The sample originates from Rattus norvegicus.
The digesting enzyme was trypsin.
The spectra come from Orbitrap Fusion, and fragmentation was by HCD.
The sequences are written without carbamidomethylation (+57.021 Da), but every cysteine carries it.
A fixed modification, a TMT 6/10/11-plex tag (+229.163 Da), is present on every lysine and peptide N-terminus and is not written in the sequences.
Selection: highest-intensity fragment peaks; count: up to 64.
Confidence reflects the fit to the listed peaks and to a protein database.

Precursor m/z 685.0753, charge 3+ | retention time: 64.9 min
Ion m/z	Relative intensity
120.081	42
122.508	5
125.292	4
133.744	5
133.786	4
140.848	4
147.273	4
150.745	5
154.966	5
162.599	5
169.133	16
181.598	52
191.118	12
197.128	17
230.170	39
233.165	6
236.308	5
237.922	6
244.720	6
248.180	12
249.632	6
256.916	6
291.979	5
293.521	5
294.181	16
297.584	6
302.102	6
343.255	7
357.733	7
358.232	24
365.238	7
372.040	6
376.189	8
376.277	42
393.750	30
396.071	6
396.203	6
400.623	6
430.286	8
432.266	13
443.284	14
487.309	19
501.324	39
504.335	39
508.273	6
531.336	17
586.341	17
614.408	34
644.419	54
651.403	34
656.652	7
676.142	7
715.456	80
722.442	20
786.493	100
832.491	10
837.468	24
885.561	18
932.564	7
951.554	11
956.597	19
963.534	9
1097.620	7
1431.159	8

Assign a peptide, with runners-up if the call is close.
TTVLAAVAFLDAFQK
Confidence: very strong
Other contenders: nothing close

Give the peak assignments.
120.081,imm(F)
230.170,whole tag
376.189,int FLD
376.277,y1+
432.266,b2+
487.309,y2-NH3+
504.335,y2+
531.336,b3+
644.419,b4+
651.403,y3+
715.456,b5+
722.442,y4+
786.493,b6+
837.468,y5+
885.561,b7+
956.597,b8+
1097.620,y7+

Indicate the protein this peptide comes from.
MTSS I-BAR domain containing 2 (Mtss2, D4A3S6), residues 45 to 59.

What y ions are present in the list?
y1, y2, y3, y4, y5 and y7.

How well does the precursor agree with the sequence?
Theoretical m/z 685.0748; mass error +0.8 ppm.

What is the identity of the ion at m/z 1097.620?
mz=1097.620; ion=y7+; description=the last 7 residues (FLDAFQK), charge 1+